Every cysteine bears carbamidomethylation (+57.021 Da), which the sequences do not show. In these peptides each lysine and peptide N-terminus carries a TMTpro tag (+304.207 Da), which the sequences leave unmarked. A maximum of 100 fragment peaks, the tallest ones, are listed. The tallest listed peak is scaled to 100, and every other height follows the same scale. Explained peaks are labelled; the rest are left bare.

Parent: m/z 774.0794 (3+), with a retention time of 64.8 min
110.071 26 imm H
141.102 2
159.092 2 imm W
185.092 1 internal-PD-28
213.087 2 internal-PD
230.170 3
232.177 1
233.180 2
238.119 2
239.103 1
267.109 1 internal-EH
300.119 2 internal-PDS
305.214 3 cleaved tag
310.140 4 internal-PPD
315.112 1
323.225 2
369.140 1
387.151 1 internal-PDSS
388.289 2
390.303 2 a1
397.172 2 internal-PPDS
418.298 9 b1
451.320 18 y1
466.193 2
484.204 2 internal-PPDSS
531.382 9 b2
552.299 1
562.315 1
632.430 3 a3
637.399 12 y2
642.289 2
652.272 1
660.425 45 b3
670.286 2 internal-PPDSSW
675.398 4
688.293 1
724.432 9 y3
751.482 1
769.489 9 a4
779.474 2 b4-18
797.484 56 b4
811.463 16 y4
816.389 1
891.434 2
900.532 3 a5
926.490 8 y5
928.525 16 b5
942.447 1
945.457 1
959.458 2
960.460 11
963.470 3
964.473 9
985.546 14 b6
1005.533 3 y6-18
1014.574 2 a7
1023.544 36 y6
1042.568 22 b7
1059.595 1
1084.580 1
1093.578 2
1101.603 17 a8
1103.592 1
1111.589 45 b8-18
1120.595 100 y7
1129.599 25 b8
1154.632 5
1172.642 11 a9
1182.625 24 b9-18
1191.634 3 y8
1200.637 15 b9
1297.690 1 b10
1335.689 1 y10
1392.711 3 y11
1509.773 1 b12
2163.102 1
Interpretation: LLEHMGGSAPPDSSWK
Confidence: 99%
Could also be: none in contention
Molecular formula: C91[13C]14H164N22[15N]4O30S
Precursor mass error: -0.6 ppm
Matched intensity: 89%
Bonds covered: 15 of 15
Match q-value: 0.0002
Source protein: Glutamate carboxypeptidase 2 (Folh1, P70627)
Precursor neutral mass: 2319.216 Da

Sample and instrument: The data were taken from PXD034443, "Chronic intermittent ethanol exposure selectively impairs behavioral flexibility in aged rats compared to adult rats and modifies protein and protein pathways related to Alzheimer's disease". The specimen is from Rattus norvegicus. Sample details: material: hippocampus; time: aged (70 weeks old at start); tmt mix: ethanol gavage and water gavage rats; fraction: 8. enzyme=trypsin. Instrument for these spectra: Q Exactive HF.